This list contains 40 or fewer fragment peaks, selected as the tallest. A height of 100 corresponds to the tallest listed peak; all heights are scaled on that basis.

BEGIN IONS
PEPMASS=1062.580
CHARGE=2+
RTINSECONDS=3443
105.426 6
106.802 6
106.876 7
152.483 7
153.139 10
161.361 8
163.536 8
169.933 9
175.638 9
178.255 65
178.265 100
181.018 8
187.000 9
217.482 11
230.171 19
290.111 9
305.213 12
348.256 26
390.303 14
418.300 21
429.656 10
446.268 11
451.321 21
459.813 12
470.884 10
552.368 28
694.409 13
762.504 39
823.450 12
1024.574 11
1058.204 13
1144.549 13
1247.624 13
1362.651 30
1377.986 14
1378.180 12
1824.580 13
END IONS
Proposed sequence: (tmtpro)-LFEETGHEDPITK(tmtpro)
Match probability: 99%
Next best: n/a
PTMs: a TMTpro tag on the N-terminus and a TMTpro tag on K13 | Theoretical neutral mass: 2123.1396 Da | Bond coverage: 7 of 12 | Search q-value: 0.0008 | Species: Mus musculus | Precursor neutral mass: 2123.145 Da | Residues whose order the peaks leave open: F2-E3, T5-E8, P10-I11
Peak assignments: 451.321 y1+; 552.368 y2+; 762.504 y4+; 418.300 b1+; 694.409 b3+; 823.450 b4+; 1247.624 b8+; 1362.651 b9+; 390.303 a1+; 305.213 intact tag

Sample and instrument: The sample material stems from Mus musculus. Experimental condition: material: heart. Digestion was done with trypsin. These are HCD spectra acquired on Orbitrap Fusion Lumos.